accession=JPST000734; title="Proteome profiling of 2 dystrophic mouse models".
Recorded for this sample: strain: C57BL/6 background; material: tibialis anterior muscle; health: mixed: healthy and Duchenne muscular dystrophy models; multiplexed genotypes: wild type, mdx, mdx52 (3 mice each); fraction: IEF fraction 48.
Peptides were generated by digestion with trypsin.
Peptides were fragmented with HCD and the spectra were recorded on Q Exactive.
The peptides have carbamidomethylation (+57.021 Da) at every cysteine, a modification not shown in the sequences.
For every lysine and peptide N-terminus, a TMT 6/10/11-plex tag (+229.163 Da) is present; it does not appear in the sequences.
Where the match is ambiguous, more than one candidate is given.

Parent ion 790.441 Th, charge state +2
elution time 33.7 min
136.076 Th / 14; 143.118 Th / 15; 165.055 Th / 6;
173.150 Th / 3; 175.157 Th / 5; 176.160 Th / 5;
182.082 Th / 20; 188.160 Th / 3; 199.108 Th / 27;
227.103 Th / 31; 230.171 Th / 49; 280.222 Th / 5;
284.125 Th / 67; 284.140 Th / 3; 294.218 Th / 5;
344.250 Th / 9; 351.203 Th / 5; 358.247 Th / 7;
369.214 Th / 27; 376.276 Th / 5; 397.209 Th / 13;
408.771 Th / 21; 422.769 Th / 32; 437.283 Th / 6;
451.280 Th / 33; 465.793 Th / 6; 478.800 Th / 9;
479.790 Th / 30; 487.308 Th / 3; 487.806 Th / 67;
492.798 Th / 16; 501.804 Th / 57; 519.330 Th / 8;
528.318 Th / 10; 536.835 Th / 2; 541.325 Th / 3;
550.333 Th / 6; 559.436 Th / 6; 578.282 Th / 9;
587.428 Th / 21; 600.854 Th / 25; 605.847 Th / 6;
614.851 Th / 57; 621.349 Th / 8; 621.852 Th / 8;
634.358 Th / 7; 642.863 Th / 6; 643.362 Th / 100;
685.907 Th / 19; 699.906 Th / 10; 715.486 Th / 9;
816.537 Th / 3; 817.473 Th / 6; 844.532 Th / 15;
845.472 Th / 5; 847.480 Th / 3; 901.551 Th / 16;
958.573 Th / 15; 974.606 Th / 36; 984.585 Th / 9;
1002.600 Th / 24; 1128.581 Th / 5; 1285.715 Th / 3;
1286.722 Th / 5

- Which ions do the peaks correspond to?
  182.082 y1; 578.282 y5; 587.428 b1; 715.486 b2; 844.532 b3; 901.551 b4; 1002.600 b5; 501.804 b5++; 550.333 b6++; 614.851 b7++; 1285.715 b8; 643.362 b8++; 699.906 b9++; 984.585 b5-H2O; 492.798 b5-H2O++; 541.325 b6-H2O++; 605.847 b7-H2O++; 634.358 b8-H2O++; 559.436 a1; 816.537 a3; 974.606 a5; 284.125 PEG internal; 397.209 PEGL internal; 136.076 immonium Y; 230.171 whole tag

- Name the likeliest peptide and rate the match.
  KQEGTPEGLY, 99%